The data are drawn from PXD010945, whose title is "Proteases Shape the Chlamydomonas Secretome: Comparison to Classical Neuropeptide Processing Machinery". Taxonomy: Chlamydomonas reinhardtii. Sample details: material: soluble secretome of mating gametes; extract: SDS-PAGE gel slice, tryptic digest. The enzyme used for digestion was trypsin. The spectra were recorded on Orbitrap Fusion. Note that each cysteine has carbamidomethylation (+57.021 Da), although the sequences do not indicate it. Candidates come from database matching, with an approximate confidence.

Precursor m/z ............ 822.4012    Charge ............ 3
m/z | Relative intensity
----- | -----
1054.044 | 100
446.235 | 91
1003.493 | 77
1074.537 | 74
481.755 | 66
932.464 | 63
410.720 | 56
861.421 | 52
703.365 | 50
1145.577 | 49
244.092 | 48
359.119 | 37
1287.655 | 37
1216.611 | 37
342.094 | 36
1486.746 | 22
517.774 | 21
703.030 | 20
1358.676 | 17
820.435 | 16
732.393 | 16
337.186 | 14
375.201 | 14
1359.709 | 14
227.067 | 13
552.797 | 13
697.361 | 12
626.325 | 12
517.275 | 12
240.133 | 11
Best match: DQDPPAAAAAAGAAAAAAAAEVEDGGKK
How sure: good
Calculated mass: 2464.1830 Da; Matched intensity: 66%; Source protein: Mitochondrial ribonuclease P catalytic subunit (CHLRE_13g563850v5, A0A2K3CZ39); Residues whose order the peaks leave open: D1-Q2, P4-A11, G12-A13, V22-K28
Peak identities:
b2-17 227.067
int(PAA) 240.133
b2 244.092
int(PPAA) 337.186
b3-17 342.094
b3 359.119
y25^3+ 703.030
y7 732.393
y8 861.421
y9 932.464
y10 1003.493
y25^2+ 1054.044
y11 1074.537
y12 1145.577
y13 1216.611
y14 1287.655
y15 1358.676
y17 1486.746